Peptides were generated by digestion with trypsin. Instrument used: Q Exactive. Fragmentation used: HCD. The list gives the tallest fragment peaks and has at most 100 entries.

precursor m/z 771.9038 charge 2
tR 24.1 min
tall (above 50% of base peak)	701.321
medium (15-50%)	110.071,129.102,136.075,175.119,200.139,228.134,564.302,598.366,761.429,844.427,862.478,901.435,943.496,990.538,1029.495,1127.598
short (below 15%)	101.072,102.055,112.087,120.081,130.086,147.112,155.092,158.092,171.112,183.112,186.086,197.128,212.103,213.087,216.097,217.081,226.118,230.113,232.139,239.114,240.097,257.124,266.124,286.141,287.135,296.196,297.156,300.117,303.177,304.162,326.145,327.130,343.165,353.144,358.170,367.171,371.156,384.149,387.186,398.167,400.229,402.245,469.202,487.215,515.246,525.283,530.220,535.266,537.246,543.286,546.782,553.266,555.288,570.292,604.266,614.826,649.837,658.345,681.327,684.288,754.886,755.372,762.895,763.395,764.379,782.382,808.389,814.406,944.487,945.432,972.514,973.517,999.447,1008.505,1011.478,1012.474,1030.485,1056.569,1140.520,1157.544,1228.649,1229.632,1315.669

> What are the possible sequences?
NLSTHQTYPVVAGR
How sure: 99%

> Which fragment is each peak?
ion	m/z
y(1)	175.119
y(2)	232.139
y(3)	303.177
y(4)	402.245
y(6)	598.366
y(7)	761.429
y(8)	862.478
y(9)	990.538
y(10)	1127.598
y(10)^2	564.302
y(11)	1228.649
y(11)^2	614.826
y(12)	1315.669
y(12)^2	658.345
b(2)	228.134
b(5)	553.266
b(6)	681.327
b(7)	782.382
b(8)	945.432
y(1)-17	158.092
y(9)-18	972.514
y(9)-17	973.517
b(3)-18	297.156
b(5)-18	535.266
a(2)	200.139
parent-18^2	762.895
parent-17^2	763.395
int(VA)	171.112
int(PV)	197.128
int(QT-18)	212.103
int(QT)	230.113
int(TH)	239.114
int(HQ)	266.124
int(PVV)	296.196
int(STH)	326.145
int(THQ)	367.171
immonium Q	101.072
immonium H	110.071
immonium R-17	112.087
immonium Y	136.075

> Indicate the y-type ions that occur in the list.
y1, y2, y3, y4, y6, y7, y8, y9, y10, y11 and y12.

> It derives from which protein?
Isoform 2 of Paired box protein Pax-8 (PAX8, Q06710-2), residues 288 to 301.

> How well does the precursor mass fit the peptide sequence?
Theoretical m/z 771.9048; mass error -1.3 ppm.